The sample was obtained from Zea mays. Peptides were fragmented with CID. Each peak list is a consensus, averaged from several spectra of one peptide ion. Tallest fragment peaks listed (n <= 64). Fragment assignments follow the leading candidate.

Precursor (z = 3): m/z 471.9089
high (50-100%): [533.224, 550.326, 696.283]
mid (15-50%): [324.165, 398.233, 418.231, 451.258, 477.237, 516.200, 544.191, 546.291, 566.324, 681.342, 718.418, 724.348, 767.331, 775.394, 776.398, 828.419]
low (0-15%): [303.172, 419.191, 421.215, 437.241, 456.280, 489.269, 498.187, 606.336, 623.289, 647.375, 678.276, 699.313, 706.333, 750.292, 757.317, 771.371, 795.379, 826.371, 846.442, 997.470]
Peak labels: 419.191 = y3 | 533.224 = y4 | 696.283 = y5 | 767.331 = y6 | 324.165 = b3 | 437.241 = b4 | 550.326 = b5 | 647.375 = b6 | 718.418 = b7 | 516.200 = y4-NH3 | 678.276 = y5-H2O | 750.292 = y6-NH3 | 489.269 = b9-H2O 2+ | 451.258 = internal SHLL
Top hit: VSHLLPAYNEDR
How sure: 99%
Intensity explained: 53% | Bonds covered: 7 of 11 | Residues whose order the peaks leave open: V1-H3, E10-R12